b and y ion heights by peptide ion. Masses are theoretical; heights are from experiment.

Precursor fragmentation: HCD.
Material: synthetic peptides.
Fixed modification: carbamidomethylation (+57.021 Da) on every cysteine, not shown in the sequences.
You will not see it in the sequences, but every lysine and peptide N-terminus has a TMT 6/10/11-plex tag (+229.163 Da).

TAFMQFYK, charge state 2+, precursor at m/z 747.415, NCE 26
331.218=900 = b1
376.276=860 = y1
402.255=960 = b2
539.339=840 = y2
549.323=1000 = b3
680.364=840 = b4
686.407=890 = y3
808.422=810 = b5
814.466=870 = y4
945.507=890 = y5
955.491=750 = b6
1092.575=850 = y6
1118.554=500 = b7
1163.612=800 = y7

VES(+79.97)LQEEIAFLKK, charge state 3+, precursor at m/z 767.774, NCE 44
329.239=640 = b1
367.270=70 = y2++
376.276=1000 = y1
423.812=150 = y3++
458.281=550 = b2
497.347=190 = y4++
532.865=210 = y5++
589.407=170 = y6++
653.929=40 = y7++
718.450=70 = y8++
733.534=270 = y2
846.618=250 = y3
866.422=60 = b5
993.686=210 = y4
995.465=60 = b6
1064.723=290 = y5
1124.507=50 = b7
1306.850=70 = y7

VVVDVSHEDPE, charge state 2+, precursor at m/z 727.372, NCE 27
245.113=200 = y2
329.239=20 = b1
360.140=50 = y3
428.307=20 = b2
483.285=70 = b7++
527.375=20 = b3
547.806=170 = b8++
605.319=1000 = b9++
626.242=30 = y5
642.402=150 = b4
653.846=90 = b10++
713.274=20 = y6
741.471=90 = b5
812.342=30 = y7
828.503=180 = b6
927.369=10 = y8
965.562=30 = b7
1094.604=70 = b8
1209.631=130 = b9

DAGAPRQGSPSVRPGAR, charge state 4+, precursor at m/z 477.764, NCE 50
175.119=641 = y1
200.619=47 = y4++
246.156=47 = y2
278.669=23 = y5++
303.178=148 = y3
328.204=16 = y6++
345.197=523 = b1
371.720=23 = y7++
399.227=117 = b6++
400.230=781 = y4
416.234=414 = b2
420.246=70 = y8++
423.237=141 = y12+++
463.256=47 = b7++
463.762=31 = y9++
473.256=1000 = b3
479.267=86 = y14+++
491.767=102 = b8++
492.273=94 = y10++
498.275=78 = y15+++
535.283=141 = b9++
544.293=562 = b4
556.302=55 = y11++
627.325=39 = b11++
641.346=23 = b5
782.427=23 = y16++
797.447=39 = b6
1069.559=31 = b9

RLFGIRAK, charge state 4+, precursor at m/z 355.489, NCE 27
193.639=150 = b1++
224.160=20 = y2++
302.211=30 = y3++
323.716=30 = b3++
324.882=190 = b6+++
352.226=170 = b4++
358.753=90 = y4++
376.276=350 = y1
387.263=1000 = y5++
408.768=170 = b5++
447.313=270 = y2
460.798=480 = y6++
517.340=190 = y7++
522.337=40 = b7++

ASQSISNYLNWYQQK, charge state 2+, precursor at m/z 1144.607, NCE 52
301.207=1000 = b1
376.276=220 = y1
388.239=710 = b2
504.334=70 = y2
516.298=970 = b3
603.330=850 = b4
716.414=230 = b5
803.446=190 = b6
917.489=180 = b7

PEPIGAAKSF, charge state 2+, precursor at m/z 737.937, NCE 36
166.086=20 = y1
327.223=20 = b1
456.266=1000 = b2
553.318=140 = b3
610.376=200 = y3
611.882=180 = b8++
655.398=90 = b9++
666.402=240 = b4
681.413=250 = y4
723.424=160 = b5
752.450=120 = y5
794.461=200 = b6
809.472=480 = y6
865.498=190 = b7
922.556=90 = y7
1019.609=930 = y8
1148.651=80 = y9

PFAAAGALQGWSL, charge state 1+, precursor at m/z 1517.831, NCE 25
474.291=130 = b2
545.328=270 = b3
590.293=20 = y5
616.366=450 = b4
687.403=630 = b5
703.377=20 = y6
744.424=260 = b6
815.461=690 = b7
831.436=20 = y8
902.473=50 = y9
928.545=890 = b8
973.510=50 = y10
1044.547=30 = y11
1056.604=1000 = b9
1113.625=440 = b10
1299.705=710 = b11
1386.737=350 = b12

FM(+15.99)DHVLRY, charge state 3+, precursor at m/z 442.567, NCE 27
182.081=43 = y1
338.182=43 = y2
344.200=340 = y5++
377.239=106 = b1
388.684=362 = b4++
438.218=85 = b5++
451.266=894 = y3
494.760=43 = b6++
524.274=64 = b2
550.335=1000 = y4
639.301=234 = b3
687.394=106 = y5
776.360=85 = b4
802.421=43 = y6

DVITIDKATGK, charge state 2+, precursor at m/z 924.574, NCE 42
345.197=1000 = b1
376.276=200 = y1
433.297=170 = y2
444.266=600 = b2
481.824=170 = y5++
534.345=170 = y3
539.337=30 = y6++
557.350=320 = b3
595.879=20 = y7++
605.382=180 = y4
622.387=30 = b7++
646.403=20 = y8++
658.397=250 = b4
702.945=10 = y9++
752.479=30 = y10++
771.481=70 = b5
886.508=170 = b6
962.640=160 = y5
1077.667=70 = y6
1190.751=50 = y7
1243.766=50 = b7
1291.799=70 = y8
1314.803=30 = b8
1404.883=30 = y9